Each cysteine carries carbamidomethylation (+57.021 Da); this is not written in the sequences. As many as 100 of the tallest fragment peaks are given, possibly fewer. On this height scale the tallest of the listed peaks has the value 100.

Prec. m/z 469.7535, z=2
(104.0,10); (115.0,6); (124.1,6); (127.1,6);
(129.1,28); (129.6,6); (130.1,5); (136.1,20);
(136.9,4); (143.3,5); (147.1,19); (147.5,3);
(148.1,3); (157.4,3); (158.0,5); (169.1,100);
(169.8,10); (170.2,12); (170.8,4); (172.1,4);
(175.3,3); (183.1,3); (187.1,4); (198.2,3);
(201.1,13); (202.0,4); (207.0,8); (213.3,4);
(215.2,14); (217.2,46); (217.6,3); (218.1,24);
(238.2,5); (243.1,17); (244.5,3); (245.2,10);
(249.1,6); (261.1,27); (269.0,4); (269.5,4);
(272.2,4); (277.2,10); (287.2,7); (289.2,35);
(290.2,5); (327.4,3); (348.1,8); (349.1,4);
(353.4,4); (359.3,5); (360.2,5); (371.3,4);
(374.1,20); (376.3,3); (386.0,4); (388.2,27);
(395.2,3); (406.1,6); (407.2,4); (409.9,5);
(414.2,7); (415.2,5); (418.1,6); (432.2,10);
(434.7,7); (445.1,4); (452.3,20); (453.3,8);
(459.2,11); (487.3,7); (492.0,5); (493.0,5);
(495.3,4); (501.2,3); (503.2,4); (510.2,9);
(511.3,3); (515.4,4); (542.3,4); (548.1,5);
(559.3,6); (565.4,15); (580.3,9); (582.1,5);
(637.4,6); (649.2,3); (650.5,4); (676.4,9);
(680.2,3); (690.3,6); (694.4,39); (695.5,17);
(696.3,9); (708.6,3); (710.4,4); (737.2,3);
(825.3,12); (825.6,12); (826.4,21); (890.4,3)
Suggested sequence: IMELYAAK (confidence 99%)
Error: -2.0 ppm | Share of listed intensity explained: 36% | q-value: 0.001 | Source protein: Transaldolase (CHLRE_01g032650v5, A0A2K3E6V1) | Position in protein: 188-195 | Species: Chlamydomonas reinhardtii
Ions assigned:
104.0 imm. M
129.1 y1-H2O
136.1 imm. Y
147.1 y1
201.1 y2-NH3
217.2 a2
245.2 b2
272.2 y3-NH3
289.2 y3
374.1 b3
452.3 y4
453.3 y4 13C
459.2 a4
487.3 b4
565.4 y5
676.4 y6-H2O
694.4 y6
695.5 y6 13C
825.3 y7

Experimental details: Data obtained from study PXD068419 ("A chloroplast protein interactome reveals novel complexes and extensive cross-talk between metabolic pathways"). The analysed material came from Chlamydomonas reinhardtii. Recorded for this sample: material: cells; genotype: expressing Venus-3xFLAG-tagged chloroplast protein; treatment: anti-FLAG affinity purification; medium: TP medium, air bubbling, 150 umol photons m-2 s-1 light; extract: FLAG pull-down eluate, in-gel tryptic digest. The peptides come from proteins digested with trypsin. Instrument | Orbitrap Fusion Lumos. MS2 resolution: low (0.5 m/z tolerance).